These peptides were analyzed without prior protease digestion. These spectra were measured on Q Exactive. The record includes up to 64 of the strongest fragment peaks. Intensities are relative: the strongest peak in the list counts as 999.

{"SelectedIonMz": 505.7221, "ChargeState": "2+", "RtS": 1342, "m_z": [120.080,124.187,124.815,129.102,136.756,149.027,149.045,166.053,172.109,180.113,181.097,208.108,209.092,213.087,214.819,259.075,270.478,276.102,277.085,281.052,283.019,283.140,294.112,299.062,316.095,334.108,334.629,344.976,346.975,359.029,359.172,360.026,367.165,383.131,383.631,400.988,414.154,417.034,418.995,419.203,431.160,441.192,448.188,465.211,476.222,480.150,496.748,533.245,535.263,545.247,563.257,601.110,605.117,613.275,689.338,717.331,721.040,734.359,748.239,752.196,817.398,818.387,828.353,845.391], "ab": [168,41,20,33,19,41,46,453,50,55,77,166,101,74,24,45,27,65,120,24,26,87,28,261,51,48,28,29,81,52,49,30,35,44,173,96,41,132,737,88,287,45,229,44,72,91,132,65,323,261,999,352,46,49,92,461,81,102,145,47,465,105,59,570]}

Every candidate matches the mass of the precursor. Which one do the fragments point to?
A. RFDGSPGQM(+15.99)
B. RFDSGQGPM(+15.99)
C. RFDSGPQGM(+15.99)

Best fit: A

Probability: 0.99
Peak annotations:
| m/z | ion |
|---|---|
| 563.257 | b_5+ |
| 845.391 | b_8+ |
| 817.398 | a_8+ |
| 717.331 | b_7+ |
| 166.053 | y_1+ |
| 535.263 | a_5+ |
| 431.160 | y_4-NH3+ |
| 545.247 | b_5-H2O+ |
| 448.188 | y_4+ |
| 120.080 | imm. F |
| 277.085 | y_2-NH3+ |
| 689.338 | a_7+ |
| 419.203 | b_3+ |
| 283.140 | internal PGQ |
| 476.222 | b_4+ |
| 276.102 | y_2-H2O+ |
| 359.172 | b_7++ |
| 334.108 | y_3-NH3+ |
| 294.112 | y_2+ |